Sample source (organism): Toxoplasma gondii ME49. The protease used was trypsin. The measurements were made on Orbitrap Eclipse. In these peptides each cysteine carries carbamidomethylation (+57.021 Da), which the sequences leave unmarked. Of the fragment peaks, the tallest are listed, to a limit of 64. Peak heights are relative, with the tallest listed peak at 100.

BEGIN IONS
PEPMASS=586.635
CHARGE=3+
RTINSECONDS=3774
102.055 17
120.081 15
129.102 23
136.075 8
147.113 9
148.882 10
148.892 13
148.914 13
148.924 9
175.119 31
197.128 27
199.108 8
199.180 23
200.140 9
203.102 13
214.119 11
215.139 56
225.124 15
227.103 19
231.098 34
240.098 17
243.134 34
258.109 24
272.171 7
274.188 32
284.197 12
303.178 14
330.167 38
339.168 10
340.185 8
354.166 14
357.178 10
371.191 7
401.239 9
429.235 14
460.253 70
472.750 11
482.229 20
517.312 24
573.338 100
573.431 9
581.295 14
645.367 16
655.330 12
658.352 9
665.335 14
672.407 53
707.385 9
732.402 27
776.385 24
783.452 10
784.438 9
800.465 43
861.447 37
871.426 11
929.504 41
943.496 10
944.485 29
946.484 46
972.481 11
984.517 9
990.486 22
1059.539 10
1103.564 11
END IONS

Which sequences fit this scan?
TEVVPEIEESQTLQR
Posterior probability: 99%

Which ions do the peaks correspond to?
- 175.119: y1
- 303.178: y2
- 517.312: y4
- 645.367: y5
- 732.402: y6
- 861.447: y7
- 990.486: y8
- 1103.564: y9
- 665.335: y11++
- 231.098: b2
- 330.167: b3
- 429.235: b4
- 655.330: b6
- 972.481: y8-H2O
- 203.102: a2
- 401.239: a4
- 340.185: PEI internal
- 102.055: immonium E

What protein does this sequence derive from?
Cleft lip and palate transmembrane protein 1 (Clptm1) protein (TGME49_205240, S8GDU1), residues 305 to 319.

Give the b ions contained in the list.
b2, b3, b4 and b6.

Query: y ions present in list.
y1, y2, y4, y5, y6, y7, y8, y9 and y11.